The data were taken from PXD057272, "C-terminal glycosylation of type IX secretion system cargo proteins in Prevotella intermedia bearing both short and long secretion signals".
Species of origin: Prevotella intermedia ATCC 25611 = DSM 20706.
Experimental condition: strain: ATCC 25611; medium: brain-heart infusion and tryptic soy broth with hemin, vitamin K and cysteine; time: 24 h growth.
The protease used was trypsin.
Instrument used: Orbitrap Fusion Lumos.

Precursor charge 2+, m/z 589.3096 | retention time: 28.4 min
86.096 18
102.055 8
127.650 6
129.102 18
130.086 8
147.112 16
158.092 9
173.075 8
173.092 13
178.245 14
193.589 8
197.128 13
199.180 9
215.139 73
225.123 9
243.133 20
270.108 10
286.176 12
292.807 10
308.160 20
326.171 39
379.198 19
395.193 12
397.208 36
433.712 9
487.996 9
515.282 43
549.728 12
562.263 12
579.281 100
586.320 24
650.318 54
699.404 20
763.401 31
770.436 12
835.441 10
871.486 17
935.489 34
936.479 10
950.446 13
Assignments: {"y1": 147.11, "y5": 650.32, "b2": 215.14, "b7": 770.44, "y1-H2O": 129.10, "y1-NH3": 130.09, "y5-CH4SO": 586.32, "b2-H2O": 197.13, "Imm-L/I": 86.10, "Imm-E": 102.06}
Best candidate: TLIAEIENM(+15.99)K
Chance of being right: 90%
PTMs: oxidation on M9 | Molecular formula: C50H88N12O18S | Calculated monoisotopic mass: 1176.6060 Da | Precursor error: -1.2 ppm | Matched intensity: 30% | Cleavages seen: 4 of 9 | Source protein: Valine--tRNA ligase (valS, A0A2A6EC74) | Position in protein: 745-754 | Taxon: Prevotella intermedia